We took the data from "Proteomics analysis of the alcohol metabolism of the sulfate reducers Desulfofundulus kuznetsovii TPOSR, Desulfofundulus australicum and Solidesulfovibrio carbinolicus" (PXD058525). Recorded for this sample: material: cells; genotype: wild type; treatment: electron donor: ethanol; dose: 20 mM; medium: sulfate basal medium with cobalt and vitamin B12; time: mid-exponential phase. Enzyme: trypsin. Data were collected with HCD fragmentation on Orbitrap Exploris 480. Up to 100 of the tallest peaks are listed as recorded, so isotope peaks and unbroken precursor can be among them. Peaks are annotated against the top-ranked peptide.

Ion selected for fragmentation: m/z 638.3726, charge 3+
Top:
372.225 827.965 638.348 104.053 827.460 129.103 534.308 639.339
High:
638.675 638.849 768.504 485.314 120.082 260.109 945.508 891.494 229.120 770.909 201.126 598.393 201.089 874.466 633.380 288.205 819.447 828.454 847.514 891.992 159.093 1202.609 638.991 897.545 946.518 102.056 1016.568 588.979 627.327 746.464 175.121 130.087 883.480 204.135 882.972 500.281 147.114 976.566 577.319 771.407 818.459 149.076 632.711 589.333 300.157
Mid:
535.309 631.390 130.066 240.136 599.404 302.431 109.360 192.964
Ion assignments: 147.114 y1 | 204.135 y2 | 372.225 y4 | 485.314 y5 | 598.393 y6 | 768.504 y8 | 897.545 y9 | 631.390 b5 | 874.466 b8 | 945.508 b9 | 1202.609 b12 | 129.103 y1-H2O | 130.087 y1-NH3 | 500.281 b4-H2O | 300.157 internal EGL | 102.056 imm. E | 120.082 imm. F | 946.518 b9 isotope
Peptide call: KFIELAGDAAEGLLLPAGK (confidence 0.90)
Modifications: none
Chemical formula: C88H145N21O26
Precursor error: +15.1 ppm
Bonds covered: 11 of 18
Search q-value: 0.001
Stretches of unproven order: K1-L5, A6-D8, P16-A17